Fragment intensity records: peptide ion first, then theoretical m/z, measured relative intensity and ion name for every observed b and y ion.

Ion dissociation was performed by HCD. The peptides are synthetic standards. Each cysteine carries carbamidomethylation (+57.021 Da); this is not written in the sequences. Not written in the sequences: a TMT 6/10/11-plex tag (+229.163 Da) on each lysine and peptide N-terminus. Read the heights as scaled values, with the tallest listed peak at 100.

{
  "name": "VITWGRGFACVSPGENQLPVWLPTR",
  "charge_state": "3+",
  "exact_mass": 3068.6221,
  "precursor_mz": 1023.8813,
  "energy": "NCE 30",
  "masses": [175.1190, 329.2386, 373.2194, 442.3227, 471.7898, 486.3035, 672.3828, 689.3686, 738.9028, 753.9068, 782.4188, 868.5040, 923.9772, 980.9987, 1045.0280, 1101.5699, 1109.6466, 1199.6306, 1223.6896, 1292.6703, 1314.6606, 1349.2123, 1371.2026, 1506.8064, 1563.8303, 1593.8384],
  "heights": [25, 38, 25, 12, 12, 12, 12, 25, 25, 38, 88, 100, 25, 12, 62, 75, 12, 25, 25, 12, 38, 25, 50, 38, 25, 12],
  "assignment": ["y1+", "b1+", "y3+", "b2+", "b6++", "y4+", "y5+", "b10++", "b11++", "y13++", "b12++", "y7+", "b15++", "b16++", "b17++", "b18++", "y9+", "b20++", "y10+", "b21++", "y23++", "b22++", "y24++", "y13+", "b12+", "y14+"]
}

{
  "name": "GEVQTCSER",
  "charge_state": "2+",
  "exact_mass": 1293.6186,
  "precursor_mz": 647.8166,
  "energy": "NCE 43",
  "masses": [175.1190, 287.1917, 304.1616, 391.1936, 416.2343, 515.3027, 551.2242, 643.3613, 652.2719, 744.4089, 780.3305, 879.3989, 904.4396],
  "heights": [100, 18, 7, 11, 90, 70, 12, 54, 13, 26, 10, 20, 9],
  "assignment": ["y1+", "b1+", "y2+", "y3+", "b2+", "b3+", "y4+", "b4+", "y5+", "b5+", "y6+", "y7+", "b6+"]
}

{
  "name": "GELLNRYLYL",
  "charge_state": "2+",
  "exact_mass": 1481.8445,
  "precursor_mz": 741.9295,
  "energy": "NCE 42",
  "masses": [132.1019, 287.1917, 295.1652, 416.2343, 456.7769, 529.3184, 538.3085, 594.8505, 642.4024, 676.3822, 727.4138, 756.4453, 841.4567, 954.5407, 1067.6248, 1188.6938],
  "heights": [3, 18, 29, 75, 56, 100, 16, 13, 73, 5, 8, 30, 9, 11, 15, 1],
  "assignment": ["y1+", "b1+", "y2+", "b2+", "b6++", "b3+", "b7++", "b8++", "b4+", "b9++", "y5+", "b5+", "y6+", "y7+", "y8+", "b8+"]
}

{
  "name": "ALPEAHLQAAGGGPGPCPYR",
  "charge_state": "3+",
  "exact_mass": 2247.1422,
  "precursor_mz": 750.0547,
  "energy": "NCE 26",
  "masses": [175.1190, 414.2914, 423.7000, 424.7450, 435.2350, 481.2870, 545.3163, 580.8349, 616.3535, 640.3867, 644.8642, 673.3749, 692.3185, 700.8406, 701.8857, 711.4238, 769.3701, 804.8886, 846.3927, 848.4828, 903.4141, 907.4645, 960.4356, 1017.4571, 1088.4941, 1159.5312, 1287.5898, 1400.6740],
  "heights": [10, 8, 8, 100, 8, 65, 98, 92, 60, 38, 23, 19, 10, 8, 31, 33, 17, 33, 19, 21, 15, 6, 10, 46, 33, 33, 31, 8],
  "assignment": ["y1+", "b2+", "y7++", "b6++", "y3+", "b7++", "b8++", "b9++", "b10++", "b4+", "b11++", "b12++", "y5+", "y14++", "b13++", "b5+", "y15++", "y16++", "y7+", "b6+", "y8+", "b17++", "y9+", "y10+", "y11+", "y12+", "y13+", "y14+"]
}

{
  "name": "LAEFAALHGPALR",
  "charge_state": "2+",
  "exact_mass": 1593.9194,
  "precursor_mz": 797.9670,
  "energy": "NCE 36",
  "masses": [175.1190, 288.2030, 343.2543, 414.2914, 456.2929, 513.3143, 541.8134, 543.3340, 570.3242, 591.3250, 618.8505, 650.3733, 654.3691, 690.4024, 710.9111, 761.4395, 763.4573, 832.4766, 834.4944, 905.5316, 945.5607, 1052.6000, 1082.6196, 1139.6411, 1181.6426, 1252.6797, 1307.7310, 1420.8149],
  "heights": [63, 5, 100, 55, 18, 45, 13, 75, 18, 2, 3, 33, 21, 34, 7, 45, 21, 78, 26, 22, 43, 27, 11, 4, 15, 36, 3, 5],
  "assignment": ["y1+", "y2+", "b1+", "b2+", "y4+", "y5+", "b8++", "b3+", "b9++", "y11++", "b10++", "y6+", "b11++", "b4+", "b12++", "b5+", "y7+", "b6+", "y8+", "y9+", "b7+", "y10+", "b8+", "b9+", "y11+", "y12+", "b11+", "b12+"]
}

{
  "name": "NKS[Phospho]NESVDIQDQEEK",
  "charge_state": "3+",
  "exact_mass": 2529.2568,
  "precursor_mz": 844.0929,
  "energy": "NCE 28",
  "masses": [344.2131, 376.2757, 505.3183, 556.2811, 634.3609, 649.3313, 706.8448, 762.4195, 763.3868, 827.4161, 877.4465, 884.9296, 948.9589, 1005.5050, 1013.4802, 1078.0015, 1118.5891, 1233.6160, 1419.7164],
  "heights": [7, 61, 37, 31, 29, 19, 100, 55, 46, 34, 59, 34, 9, 40, 8, 7, 36, 21, 10],
  "assignment": ["b1+", "y1+", "y2+", "b5++", "y3+", "b7++", "b8++", "y4+", "b9++", "b10++", "y5+", "b11++", "b12++", "y6+", "b13++", "b14++", "y7+", "y8+", "y10+"]
}

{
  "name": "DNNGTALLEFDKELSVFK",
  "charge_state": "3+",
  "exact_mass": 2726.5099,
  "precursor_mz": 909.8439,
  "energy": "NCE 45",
  "masses": [345.1971, 376.2757, 459.2401, 523.3442, 573.2830, 622.4125, 630.3044, 654.9182, 709.4446, 731.3522, 802.3893, 822.5287, 915.4733, 951.5712, 953.5015, 1028.5574, 1157.6000, 1419.6953],
  "heights": [100, 75, 40, 65, 33, 24, 30, 21, 35, 55, 73, 15, 46, 11, 9, 20, 11, 11],
  "assignment": ["b1+", "y1+", "b2+", "y2+", "b3+", "y3+", "b4+", "y7++", "y4+", "b5+", "b6+", "y5+", "b7+", "y6+", "b13++", "b8+", "b9+", "b11+"]
}

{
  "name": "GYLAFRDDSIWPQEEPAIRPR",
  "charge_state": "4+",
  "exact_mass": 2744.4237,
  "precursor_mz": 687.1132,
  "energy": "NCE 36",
  "masses": [175.1190, 271.1821, 272.1717, 287.1917, 355.2270, 398.2193, 419.7483, 428.2728, 450.2550, 469.2765, 484.2696, 526.7900, 541.3569, 548.2989, 563.3391, 584.3034, 596.8253, 612.3940, 627.8195, 634.3762, 684.3615, 689.8649, 709.4468, 746.4070, 777.4011, 781.4446, 789.9230, 825.4271, 825.9275, 838.4894, 847.4365, 857.7780, 889.9568, 904.9500, 954.4781, 967.5320, 1018.9994, 1095.5906, 1167.5996, 1192.6433, 1367.7157, 1553.7950],
  "heights": [14, 3, 12, 3, 100, 3, 23, 2, 6, 5, 4, 9, 3, 10, 7, 48, 50, 6, 32, 16, 70, 15, 47, 9, 97, 6, 29, 7, 3, 11, 7, 4, 16, 6, 25, 11, 22, 5, 4, 13, 7, 6],
  "assignment": ["y1+", "y4++", "y2+", "b1+", "y6++", "y10+++", "y7++", "y3+", "b2+", "b6++", "y8++", "b7++", "y4+", "y9++", "b3+", "b8++", "y10++", "y5+", "b9++", "b4+", "b10++", "y11++", "y6+", "y12++", "b11++", "b5+", "y13++", "b19+++", "b12++", "y7+", "y14++", "b20+++", "b13++", "y15++", "b14++", "y8+", "b15++", "y9+", "b8+", "y10+", "b10+", "b11+"]
}

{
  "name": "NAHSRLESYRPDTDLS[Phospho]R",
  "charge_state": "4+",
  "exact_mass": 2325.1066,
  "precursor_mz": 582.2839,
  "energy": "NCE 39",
  "masses": [175.1190, 276.6582, 320.1742, 344.2131, 346.5278, 375.5385, 398.2248, 415.2502, 454.7668, 481.9267, 514.2776, 519.2881, 552.3091, 552.6199, 562.8041, 624.6448, 644.3358, 662.3395, 722.3864, 795.4423],
  "heights": [100, 18, 14, 17, 3, 4, 24, 47, 3, 41, 25, 29, 17, 87, 26, 82, 20, 6, 62, 34],
  "assignment": ["y1+", "b3++", "b4++", "b1+", "b7+++", "b8+++", "b5++", "b2+", "b6++", "b10+++", "b11+++", "b7++", "b3+", "b12+++", "b8++", "b14+++", "b9++", "b15+++", "b10++", "b5+"]
}

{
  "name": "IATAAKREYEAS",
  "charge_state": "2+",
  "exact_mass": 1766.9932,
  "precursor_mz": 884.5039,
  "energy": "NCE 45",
  "masses": [343.2543, 414.2914, 515.3391, 585.8898, 586.3762, 657.4133, 754.3366, 796.4641, 1111.5945, 1182.6316, 1253.6687, 1354.7164, 1425.7535],
  "heights": [100, 58, 48, 4, 43, 28, 10, 5, 4, 5, 7, 7, 12],
  "assignment": ["b1+", "b2+", "b3+", "b7++", "b4+", "b5+", "y6+", "b10++", "y7+", "y8+", "y9+", "y10+", "y11+"]
}

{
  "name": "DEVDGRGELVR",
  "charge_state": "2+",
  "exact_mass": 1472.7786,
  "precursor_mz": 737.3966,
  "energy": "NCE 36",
  "masses": [175.1190, 274.1874, 345.1971, 387.2714, 393.7327, 474.2397, 500.7803, 565.3016, 600.8065, 650.3408, 688.3351, 786.4581, 1299.6742],
  "heights": [100, 7, 26, 14, 30, 22, 6, 65, 9, 24, 78, 44, 29],
  "assignment": ["y1+", "y2+", "b1+", "y3+", "y7++", "b2+", "y9++", "y10++", "b9++", "b10++", "b4+", "y7+", "b10+"]
}

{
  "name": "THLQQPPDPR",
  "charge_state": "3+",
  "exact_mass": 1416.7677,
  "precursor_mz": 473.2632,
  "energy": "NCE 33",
  "masses": [175.1190, 234.6420, 272.1717, 291.1557, 291.1841, 331.2179, 355.2133, 419.2426, 467.7690, 468.2768, 484.2514, 573.8089, 581.3042, 581.3608, 709.4194, 837.4780],
  "heights": [9, 2, 100, 3, 2, 2, 20, 17, 1, 15, 2, 2, 3, 7, 8, 9],
  "assignment": ["y1+", "b2++", "y2+", "y5++", "b3++", "b1+", "b4++", "b5++", "b6++", "b2+", "y4+", "b8++", "y5+", "b3+", "b4+", "b5+"]
}